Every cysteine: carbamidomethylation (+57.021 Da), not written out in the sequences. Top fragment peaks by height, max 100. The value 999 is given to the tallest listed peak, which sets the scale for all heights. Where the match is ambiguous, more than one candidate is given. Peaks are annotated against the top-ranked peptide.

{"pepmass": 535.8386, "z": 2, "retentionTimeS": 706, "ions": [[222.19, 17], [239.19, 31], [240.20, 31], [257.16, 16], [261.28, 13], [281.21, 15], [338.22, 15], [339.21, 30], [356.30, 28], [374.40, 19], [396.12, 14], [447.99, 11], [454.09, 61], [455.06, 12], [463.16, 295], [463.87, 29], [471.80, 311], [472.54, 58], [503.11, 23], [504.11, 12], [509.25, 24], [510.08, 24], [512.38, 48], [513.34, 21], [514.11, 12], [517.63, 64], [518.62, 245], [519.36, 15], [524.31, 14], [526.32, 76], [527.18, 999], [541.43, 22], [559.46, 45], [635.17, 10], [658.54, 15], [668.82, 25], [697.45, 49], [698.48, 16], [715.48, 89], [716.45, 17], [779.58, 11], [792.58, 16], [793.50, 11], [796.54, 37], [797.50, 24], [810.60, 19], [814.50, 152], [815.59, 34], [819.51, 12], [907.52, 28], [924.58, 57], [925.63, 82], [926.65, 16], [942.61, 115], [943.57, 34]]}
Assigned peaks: 239.19 [b(2)-H2O], 339.21 [b(3)-NH3], 471.80 [y(9)²⁺], 512.38 [b(5)], 513.34 [b(5)+i], 527.18 [p-H2O²⁺], 559.46 [y(5)], 697.45 [b(7)], 715.48 [y(7)], 716.45 [y(7)+i], 796.54 [y(8)-H2O], 810.60 [b(8)], 814.50 [y(8)], 815.59 [y(8)+i], 907.52 [b(9)-NH3], 924.58 [b(9)], 925.63 [y(9)-NH3], 926.65 [y(9)-NH3+i], 942.61 [y(9)], 943.57 [y(9)+i]
Call: KQVGVGKLNK - 99%
Mods: none
Molecular formula: C47H87N15O13
Error: +1.7 ppm
Intensity explained: 63%
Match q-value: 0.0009
Precursor neutral mass: 1069.663 Da
Residues whose order the peaks leave open: G4-V5, G6-K7

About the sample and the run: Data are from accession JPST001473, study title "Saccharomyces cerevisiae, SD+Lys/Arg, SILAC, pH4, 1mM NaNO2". Origin (species): Saccharomyces cerevisiae. Sample conditions: material: whole cells; medium: SD medium pH 4.0 with arginine and lysine; time: 1 h; extract: SDS-PAGE gel slice, trypsin digest; silac mix: light untreated control and heavy 1 mM NaNO2. The sample was digested using trypsin. Precursors were fragmented using CID; instrument: LTQ Orbitrap. Expect fragment mass errors of up to 0.5 m/z.